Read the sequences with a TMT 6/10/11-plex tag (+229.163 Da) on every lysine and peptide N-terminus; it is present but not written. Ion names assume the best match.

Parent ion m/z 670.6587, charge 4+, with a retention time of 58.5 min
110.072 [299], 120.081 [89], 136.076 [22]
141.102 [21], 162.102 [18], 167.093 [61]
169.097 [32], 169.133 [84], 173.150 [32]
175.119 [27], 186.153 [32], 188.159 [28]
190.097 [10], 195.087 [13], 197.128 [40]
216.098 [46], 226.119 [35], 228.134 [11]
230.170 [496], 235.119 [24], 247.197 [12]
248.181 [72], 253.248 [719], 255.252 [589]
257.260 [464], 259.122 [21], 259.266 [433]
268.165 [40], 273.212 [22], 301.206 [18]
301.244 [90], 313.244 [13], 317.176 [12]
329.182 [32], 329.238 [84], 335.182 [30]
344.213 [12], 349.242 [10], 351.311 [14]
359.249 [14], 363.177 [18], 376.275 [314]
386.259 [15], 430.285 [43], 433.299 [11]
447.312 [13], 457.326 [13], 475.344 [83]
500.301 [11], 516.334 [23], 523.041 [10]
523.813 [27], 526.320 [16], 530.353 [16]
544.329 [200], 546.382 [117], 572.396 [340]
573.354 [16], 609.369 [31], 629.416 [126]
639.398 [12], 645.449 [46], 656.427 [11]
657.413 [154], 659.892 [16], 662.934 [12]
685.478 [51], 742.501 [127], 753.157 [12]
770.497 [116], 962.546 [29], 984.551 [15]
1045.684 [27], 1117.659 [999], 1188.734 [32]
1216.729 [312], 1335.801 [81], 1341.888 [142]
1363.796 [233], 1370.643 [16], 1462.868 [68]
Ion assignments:
y1 +K: 376.275
y2 +V: 475.344
y3 +A: 546.382
y4 +V: 645.449
y5 +P: 742.501
b1 +A: 301.206
b7: 1117.659
b8 +V: 1216.729
b9 +F: 1363.796
b10 +V: 1462.868
y1-NH3: 359.249
y9-NH3 2+: 544.329
a1: 273.212
a8: 1188.734
a9: 1335.801
int(PAG): 226.119
int(PVA): 268.165
int(PAGH): 363.177
imm. H: 110.072
imm. F: 120.081
cleaved tag: 230.170
Peptide: AKLSSGDVFVIPAGHPVAVK (very high, 99%)
PTMs: only the fixed ones
Elemental formula: C116[13C]12H210N27[15N]3O31
Precursor mass error: -1.3 ppm
Bond coverage: 10 of 19
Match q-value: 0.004
Measured neutral mass: 2678.606 Da
Residues the ladder does not order: K2-D7, I11-H15

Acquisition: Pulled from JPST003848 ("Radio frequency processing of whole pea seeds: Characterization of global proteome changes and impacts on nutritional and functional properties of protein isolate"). The specimen is from Lathyrus oleraceus subsp. oleraceus. Recorded for this sample: material: seed protein isolate. Peptides were generated by digestion with trypsin. Instrument for these spectra: Q Exactive.